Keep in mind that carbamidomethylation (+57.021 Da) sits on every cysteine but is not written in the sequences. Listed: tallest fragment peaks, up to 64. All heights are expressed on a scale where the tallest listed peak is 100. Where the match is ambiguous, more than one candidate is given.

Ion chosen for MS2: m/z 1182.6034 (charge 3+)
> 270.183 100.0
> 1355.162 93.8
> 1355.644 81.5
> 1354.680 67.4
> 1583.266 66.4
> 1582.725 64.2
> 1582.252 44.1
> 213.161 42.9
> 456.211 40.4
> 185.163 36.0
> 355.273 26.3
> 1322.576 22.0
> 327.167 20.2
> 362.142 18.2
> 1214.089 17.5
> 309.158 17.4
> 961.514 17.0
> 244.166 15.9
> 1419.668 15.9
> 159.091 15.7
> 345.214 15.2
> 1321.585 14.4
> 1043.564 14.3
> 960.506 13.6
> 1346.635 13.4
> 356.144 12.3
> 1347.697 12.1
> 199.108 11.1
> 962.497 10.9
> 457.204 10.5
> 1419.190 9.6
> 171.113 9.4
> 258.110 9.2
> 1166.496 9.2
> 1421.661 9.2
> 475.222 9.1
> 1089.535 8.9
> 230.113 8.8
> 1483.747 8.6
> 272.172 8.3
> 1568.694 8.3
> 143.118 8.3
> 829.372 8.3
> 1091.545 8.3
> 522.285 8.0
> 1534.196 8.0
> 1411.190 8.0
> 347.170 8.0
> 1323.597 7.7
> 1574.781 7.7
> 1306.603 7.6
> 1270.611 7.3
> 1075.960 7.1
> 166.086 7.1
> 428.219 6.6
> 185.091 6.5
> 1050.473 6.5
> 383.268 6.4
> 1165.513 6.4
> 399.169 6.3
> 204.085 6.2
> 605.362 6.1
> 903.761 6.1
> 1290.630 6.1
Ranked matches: {"VLGLPTQEPALGTTCYASGWGSIE(me)PEEFLRPR": "30%", "something unlisted": "70%"}
Neutral mass: 3544.788 Da
Annotated peaks:
270.183  b3
1354.680  y24^2+
1582.252  y28^2+
213.161  b2
456.211  PTQE internal
185.163  a2
355.273  a4
327.167  PTQ internal
1214.089  y21^2+
309.158  PTQ-H2O internal
159.091  Imm-W
1043.564  y8
1419.190  y25^2+
272.172  y2
522.285  y8^2+
1270.611  y22^2+
383.268  b4

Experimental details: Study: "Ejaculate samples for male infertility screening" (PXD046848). Sample species: Homo sapiens. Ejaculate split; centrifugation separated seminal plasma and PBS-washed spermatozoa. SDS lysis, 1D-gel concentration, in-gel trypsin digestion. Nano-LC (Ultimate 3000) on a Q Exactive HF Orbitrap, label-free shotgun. The sample: material: spermatozoa; clinical group: healthy normozoospermic fertile. Enzyme used for proteolysis: trypsin. What were the spectra measured on? Q Exactive HF.